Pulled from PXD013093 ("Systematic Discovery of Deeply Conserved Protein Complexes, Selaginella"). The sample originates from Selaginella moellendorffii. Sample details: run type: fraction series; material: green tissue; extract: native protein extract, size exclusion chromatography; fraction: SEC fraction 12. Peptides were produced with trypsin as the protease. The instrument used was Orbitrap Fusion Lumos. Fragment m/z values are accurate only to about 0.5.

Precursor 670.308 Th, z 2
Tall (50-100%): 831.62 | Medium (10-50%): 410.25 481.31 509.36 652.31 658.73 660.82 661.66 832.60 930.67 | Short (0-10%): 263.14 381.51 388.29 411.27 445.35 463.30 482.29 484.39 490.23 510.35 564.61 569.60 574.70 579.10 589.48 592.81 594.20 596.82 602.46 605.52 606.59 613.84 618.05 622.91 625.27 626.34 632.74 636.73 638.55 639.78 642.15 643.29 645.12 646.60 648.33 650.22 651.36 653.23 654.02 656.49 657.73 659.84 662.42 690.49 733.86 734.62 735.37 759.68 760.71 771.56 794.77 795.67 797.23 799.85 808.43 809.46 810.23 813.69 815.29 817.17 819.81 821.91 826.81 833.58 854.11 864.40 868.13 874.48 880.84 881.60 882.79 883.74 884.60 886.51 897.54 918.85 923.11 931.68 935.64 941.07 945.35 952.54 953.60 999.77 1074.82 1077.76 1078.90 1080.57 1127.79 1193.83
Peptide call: M(+15.99)DFVPEESEIK, probability 99%
Modified residues: oxidation on M1; Explained intensity: 52%; Bond coverage: 6 of 10; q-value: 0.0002; Protein: 40S ribosomal protein S17 (SELMODRAFT_228129, D8RLW3); Organism: Selaginella moellendorffii; Stretches of unproven order: M1-D2, E7-E9, I10-K11
Peak identities: y7 = 831.62 | b4 = 509.36 | y7 13C = 832.60 | precursor-H2O 2+ = 661.66 | b3 = 410.25 | y8 = 930.67 | a4 = 481.31 | y8 13C = 931.68 | y9 = 1077.76 | y5 = 605.52 | b2 = 263.14 | b4 13C = 510.35 | b3 13C = 411.27 | y9 13C = 1078.90 | y6 = 734.62 | b9 = 1080.57